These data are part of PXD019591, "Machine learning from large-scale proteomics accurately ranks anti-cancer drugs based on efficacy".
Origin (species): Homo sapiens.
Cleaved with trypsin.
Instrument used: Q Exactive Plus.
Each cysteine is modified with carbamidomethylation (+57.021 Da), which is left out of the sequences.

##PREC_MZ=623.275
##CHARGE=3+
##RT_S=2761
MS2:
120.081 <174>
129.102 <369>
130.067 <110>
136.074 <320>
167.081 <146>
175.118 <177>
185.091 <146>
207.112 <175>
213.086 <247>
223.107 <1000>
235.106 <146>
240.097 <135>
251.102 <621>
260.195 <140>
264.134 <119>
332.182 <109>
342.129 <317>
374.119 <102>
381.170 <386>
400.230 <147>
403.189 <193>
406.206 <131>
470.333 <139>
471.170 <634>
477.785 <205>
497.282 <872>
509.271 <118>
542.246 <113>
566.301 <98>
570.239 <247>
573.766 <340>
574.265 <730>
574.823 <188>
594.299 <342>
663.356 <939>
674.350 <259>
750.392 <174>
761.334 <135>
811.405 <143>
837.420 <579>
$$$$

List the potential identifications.
SYIPDEEVSSPS[Phospho]PPQR
Confidence: 0.99
Not ruled out: nothing close

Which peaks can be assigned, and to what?
  136.074 immonium Y
  167.081 int SP-H2O
  175.118 y(1)
  185.091 int SP
  213.086 int PD
  223.107 a(2)
  251.102 b(2)
  332.182 y(6)-H3PO4^2
  342.129 int PDE
  374.119 int DEE
  381.170 y(6)^2
  400.230 y(3)
  471.170 int PDEE
  497.282 y(4)
  566.301 y(5)-H3PO4
  570.239 int PDEEV
  663.356 y(6)-H3PO4
  750.392 y(7)-H3PO4
  761.334 y(6)
  837.420 y(8)-H3PO4

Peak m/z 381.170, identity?
m/z 381.170 represents y(6)^2, namely the last 6 residues (PSPPQR), charge 2+.

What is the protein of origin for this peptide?
Insulin-like growth factor 2 mRNA-binding protein 2 (IGF2BP2, Q9Y6M1), residues 153 to 168.

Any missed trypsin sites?
Zero.